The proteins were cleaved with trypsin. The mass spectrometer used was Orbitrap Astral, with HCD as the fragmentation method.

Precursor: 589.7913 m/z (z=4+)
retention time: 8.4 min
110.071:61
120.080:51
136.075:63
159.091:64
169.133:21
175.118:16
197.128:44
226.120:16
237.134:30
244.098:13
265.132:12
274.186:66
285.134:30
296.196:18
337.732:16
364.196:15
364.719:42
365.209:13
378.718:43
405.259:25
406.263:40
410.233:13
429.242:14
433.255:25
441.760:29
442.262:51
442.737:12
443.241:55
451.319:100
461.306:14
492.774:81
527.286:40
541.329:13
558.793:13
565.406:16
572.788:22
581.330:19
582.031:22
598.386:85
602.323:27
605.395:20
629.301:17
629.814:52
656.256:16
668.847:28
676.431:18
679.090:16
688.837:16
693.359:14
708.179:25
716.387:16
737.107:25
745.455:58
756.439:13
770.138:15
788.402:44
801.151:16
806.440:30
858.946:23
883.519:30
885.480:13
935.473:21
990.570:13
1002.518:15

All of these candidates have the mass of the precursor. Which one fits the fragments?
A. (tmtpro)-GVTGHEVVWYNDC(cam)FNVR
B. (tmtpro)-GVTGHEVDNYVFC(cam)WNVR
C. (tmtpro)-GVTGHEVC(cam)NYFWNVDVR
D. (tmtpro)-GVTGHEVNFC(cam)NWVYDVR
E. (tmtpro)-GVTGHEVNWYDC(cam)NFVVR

C ((tmtpro)-GVTGHEVC(cam)NYFWNVDVR). Matched fragment ions of the b and y series: 8 for A, 10 for B, 13 for C, 8 for D and 8 for E.

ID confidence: 99%
Explained peaks:
mz,ion
175.118,y1
274.186,y2
602.323,y5
788.402,y6
935.473,y7
461.306,b2
756.439,b5
378.718,b5(2+)
885.480,b6
443.241,b6(2+)
492.774,b7(2+)
572.788,b8(2+)
629.814,b9(2+)
110.071,Imm-H
120.080,Imm-F
136.075,Imm-Y
159.091,Imm-W